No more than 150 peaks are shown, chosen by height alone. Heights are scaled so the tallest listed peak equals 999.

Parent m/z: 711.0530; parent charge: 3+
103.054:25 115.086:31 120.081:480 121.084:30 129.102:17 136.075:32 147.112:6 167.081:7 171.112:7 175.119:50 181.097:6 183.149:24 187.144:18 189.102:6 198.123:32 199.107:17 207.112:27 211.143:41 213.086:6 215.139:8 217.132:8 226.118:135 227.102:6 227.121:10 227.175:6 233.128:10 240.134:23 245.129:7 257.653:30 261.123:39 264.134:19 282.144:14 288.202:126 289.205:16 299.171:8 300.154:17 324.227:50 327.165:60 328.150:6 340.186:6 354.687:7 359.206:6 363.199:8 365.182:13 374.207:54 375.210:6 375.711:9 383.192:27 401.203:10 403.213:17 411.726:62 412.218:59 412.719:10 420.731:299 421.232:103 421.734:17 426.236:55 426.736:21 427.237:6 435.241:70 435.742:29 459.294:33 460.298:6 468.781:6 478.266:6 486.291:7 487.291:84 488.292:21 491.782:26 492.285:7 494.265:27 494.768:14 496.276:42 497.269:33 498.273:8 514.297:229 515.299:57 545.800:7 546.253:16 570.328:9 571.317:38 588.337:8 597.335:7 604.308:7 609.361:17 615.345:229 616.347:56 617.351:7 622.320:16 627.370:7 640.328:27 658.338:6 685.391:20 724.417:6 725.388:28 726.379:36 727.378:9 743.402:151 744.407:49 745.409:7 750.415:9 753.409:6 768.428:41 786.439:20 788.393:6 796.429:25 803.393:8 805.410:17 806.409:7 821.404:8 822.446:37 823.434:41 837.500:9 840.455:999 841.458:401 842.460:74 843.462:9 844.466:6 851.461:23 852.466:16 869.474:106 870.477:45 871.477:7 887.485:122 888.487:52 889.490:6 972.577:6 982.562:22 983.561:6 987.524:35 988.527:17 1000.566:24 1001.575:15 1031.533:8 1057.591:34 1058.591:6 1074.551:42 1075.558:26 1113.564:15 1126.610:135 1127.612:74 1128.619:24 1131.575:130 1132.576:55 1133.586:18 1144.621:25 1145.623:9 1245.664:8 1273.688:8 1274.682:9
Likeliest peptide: YPILPTTTIGSFPQTPELR (prob. 99%)
PTMs: none
Explained intensity: 87%
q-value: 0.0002
Precursor neutral mass: 2130.137 Da
Residues whose order the peaks leave open: Y1-P2, P5-T6, P16-E17
Ion assignments: 120.081 is immonium F, 121.084 is immonium F isotope, 136.075 is immonium Y, 171.112 is internal-IG, 175.119 is y1, 181.097 is internal-PT-H2O, 183.149 is internal-PI-CO, 187.144 is internal-TI-CO, 198.123 is internal-PQ-CO, 199.107 is internal-PT, 211.143 is internal-PI, 215.139 is internal-TI, 217.132 is internal-FP-CO, 226.118 is internal-PQ, 227.102 is internal-PE, 227.121 is internal-PQ isotope, 227.175 is internal-IL, 233.128 is a2, 245.129 is internal-FP, 257.653 is y4++, 261.123 is b2, 282.144 is internal-PTT-H2O, 288.202 is y2, 289.205 is y2 isotope, 299.171 is y5-H2O++, 300.154 is internal-PTT, 324.227 is internal-PIL, 327.165 is internal-PQT, 328.150 is internal-TPE, 340.186 is internal-PEL, 363.199 is y6-H2O++, 374.207 is b3, 375.210 is b3 isotope, 401.203 is internal-PTTT, 411.726 is y7-H2O++, 412.218 is y7-NH3++, 412.719 is y7-NH3++ isotope, 420.731 is y7++, 421.232 is y7++ isotope, 421.734 is y7++ 2nd isotope, 459.294 is a4, 460.298 is a4 isotope, 487.291 is b4, 488.292 is b4 isotope, 494.265 is y8++, 494.768 is y8++ isotope, 497.269 is y4-NH3, 498.273 is y4-NH3 isotope, 514.297 is y4, 515.299 is y4 isotope, 597.335 is y5-H2O, 615.345 is y5, 616.347 is y5 isotope, 617.351 is y5 2nd isotope, 685.391 is b6, 725.388 is y6-H2O, 726.379 is y6-NH3, 727.378 is y6-NH3 isotope, 743.402 is y6, 744.407 is y6 isotope, 745.409 is y6 2nd isotope, 768.428 is b7-H2O, 786.439 is b7, 822.446 is y7-H2O, 823.434 is y7-NH3, 840.455 is y7, 841.458 is y7 isotope, 842.460 is y7 2nd isotope, 843.462 is y7 3rd isotope, 869.474 is b8-H2O, 870.477 is b8-H2O isotope, 871.477 is b8-H2O 2nd isotope, 887.485 is b8, 888.487 is b8 isotope, 889.490 is b8 2nd isotope, 972.577 is a9, 982.562 is b9-H2O, 983.561 is b9-H2O isotope, 987.524 is y8, 988.527 is y8 isotope, 1000.566 is b9, 1001.575 is b9 isotope, 1057.591 is b10, 1058.591 is b10 isotope, 1074.551 is y9, 1075.558 is y9 isotope, 1113.564 is y10-H2O, 1126.610 is b11-H2O, 1127.612 is b11-H2O isotope, 1128.619 is b11-H2O 2nd isotope, 1131.575 is y10, 1132.576 is y10 isotope, 1133.586 is y10 2nd isotope, 1144.621 is b11, 1145.623 is b11 isotope, 1273.688 is b12-H2O, 1274.682 is b12-H2O isotope

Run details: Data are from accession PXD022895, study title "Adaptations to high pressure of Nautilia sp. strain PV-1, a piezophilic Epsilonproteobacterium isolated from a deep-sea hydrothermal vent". Biological source: Nautilia sp. PV-1. The sample: strain: PV-1; material: cells; genome: NZ_CP026530. Proteolysis was carried out with trypsin. Mass spectrometer: Q Exactive HF.